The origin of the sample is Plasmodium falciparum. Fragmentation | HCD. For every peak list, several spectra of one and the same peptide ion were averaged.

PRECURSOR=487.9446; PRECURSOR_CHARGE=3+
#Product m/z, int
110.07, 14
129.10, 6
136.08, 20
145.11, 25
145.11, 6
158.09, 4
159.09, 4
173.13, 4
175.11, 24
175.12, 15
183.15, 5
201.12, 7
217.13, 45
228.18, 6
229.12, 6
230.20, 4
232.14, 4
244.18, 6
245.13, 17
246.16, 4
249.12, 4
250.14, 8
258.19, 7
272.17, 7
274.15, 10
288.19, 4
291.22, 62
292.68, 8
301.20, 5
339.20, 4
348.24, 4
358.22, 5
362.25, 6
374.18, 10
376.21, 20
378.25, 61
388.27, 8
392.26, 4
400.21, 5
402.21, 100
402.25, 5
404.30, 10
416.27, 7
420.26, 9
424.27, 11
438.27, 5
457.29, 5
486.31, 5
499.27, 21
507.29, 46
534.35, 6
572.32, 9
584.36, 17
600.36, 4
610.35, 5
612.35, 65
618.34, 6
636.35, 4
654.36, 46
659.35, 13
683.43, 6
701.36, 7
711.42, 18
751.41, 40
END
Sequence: (itraq4)-EQPLVPFESK(itraq4) [99%]
Molecular formula: C62[13C]6H108N14[15N]2O19
Monoisotopic mass: 1460.8119 Da
Matched intensity: 67%
Cleavages seen: 9 of 9
Residues the ladder does not order: none
Identified fragments: y1 = 291.22; y2 = 378.25; y3 = 507.29; y4 = 654.36; y5 = 751.41; y5^2+ = 376.21; b1 = 274.15; b2 = 402.21; b3 = 499.27; b4 = 612.35; b5 = 711.42; y4-H2O = 636.35; a1 = 246.16; a4 = 584.36; a5 = 683.43; int(PF-CO) = 217.13; int(PF) = 245.13; int(QPL) = 339.20; int(PFE) = 374.18; int(QPLV) = 438.27; intact tag = 145.11